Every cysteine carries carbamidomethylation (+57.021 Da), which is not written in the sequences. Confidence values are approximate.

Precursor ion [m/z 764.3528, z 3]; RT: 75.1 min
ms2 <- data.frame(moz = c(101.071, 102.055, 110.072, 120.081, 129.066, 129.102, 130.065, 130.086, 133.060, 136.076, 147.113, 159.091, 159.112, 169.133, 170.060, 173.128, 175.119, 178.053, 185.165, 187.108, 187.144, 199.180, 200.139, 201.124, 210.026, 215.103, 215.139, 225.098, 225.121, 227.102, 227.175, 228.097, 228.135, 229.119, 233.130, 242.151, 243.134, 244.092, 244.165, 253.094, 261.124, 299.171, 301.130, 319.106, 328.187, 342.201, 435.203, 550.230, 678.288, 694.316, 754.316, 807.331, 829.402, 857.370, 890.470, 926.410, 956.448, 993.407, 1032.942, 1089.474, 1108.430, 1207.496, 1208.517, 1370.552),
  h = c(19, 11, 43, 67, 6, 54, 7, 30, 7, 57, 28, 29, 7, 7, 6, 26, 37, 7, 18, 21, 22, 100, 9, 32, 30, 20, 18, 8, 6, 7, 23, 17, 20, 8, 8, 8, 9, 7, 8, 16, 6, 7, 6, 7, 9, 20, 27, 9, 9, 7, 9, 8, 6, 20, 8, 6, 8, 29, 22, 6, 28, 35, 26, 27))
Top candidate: IIDVVQDHYVDWEQDMER at M+1
How sure: moderate
Next best: IIDVVQ[+0.9840]DHYVDWEQDMER, very low
The extra dalton could be deamidation or an isotope peak.
Taxon: Homo sapiens
Precursor neutral mass: 2290.037 Da (M+1 peak)
Labelled peaks for the first candidate: imm. Q = 101.071, imm. E = 102.055, imm. H = 110.072, imm. Y = 136.076, imm. W = 159.091, y(1) = 175.119, int DV-CO = 187.108, a(2) = 199.180, int VQ-CO = 200.139, int ID-CO = 201.124, int DV = 215.103, int DH-CO = 225.098, b(2) = 227.175, int VQ = 228.135, int ID = 229.119, int QD = 244.092, int DH = 253.094, int HY = 301.130, int IDV = 328.187, b(3) = 342.201, y(3) = 435.203, y(4) = 550.230, y(5) = 678.288, y(11)^2 = 754.316, y(6) = 807.331, y(7) = 993.407, y(8) = 1108.430, y(9) = 1207.496, y(10) = 1370.552

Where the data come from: This one is from Homo sapiens. The protein sample was treated with trypsin for digestion. How were the ions fragmented? By HCD.